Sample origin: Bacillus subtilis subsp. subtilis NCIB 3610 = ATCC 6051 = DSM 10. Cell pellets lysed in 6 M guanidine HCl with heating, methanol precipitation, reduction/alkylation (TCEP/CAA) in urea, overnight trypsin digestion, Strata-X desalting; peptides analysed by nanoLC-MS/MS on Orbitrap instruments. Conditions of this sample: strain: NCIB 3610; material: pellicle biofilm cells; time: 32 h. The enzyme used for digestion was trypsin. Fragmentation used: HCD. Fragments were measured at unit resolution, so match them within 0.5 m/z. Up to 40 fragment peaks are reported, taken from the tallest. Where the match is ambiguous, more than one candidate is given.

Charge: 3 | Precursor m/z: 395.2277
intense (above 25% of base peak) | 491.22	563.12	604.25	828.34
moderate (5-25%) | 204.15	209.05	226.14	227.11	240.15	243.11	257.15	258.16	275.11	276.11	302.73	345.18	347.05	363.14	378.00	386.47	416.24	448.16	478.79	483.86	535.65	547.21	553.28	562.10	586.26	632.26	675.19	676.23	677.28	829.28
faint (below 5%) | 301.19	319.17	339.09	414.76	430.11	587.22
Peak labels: 632.26 [y5], 828.34 [y7 +PV], 414.76 [y7^2], 478.79 [y8^2 +K], 535.65 [y9^2 +N], 258.16 [y2-18], 829.28 [y7 13C]
Best match: INKPVEQVEK (99%)
Chemical formula: C52H90N14O17
Theoretical neutral mass: 1182.6608 Da
Observed mass: 1182.661 Da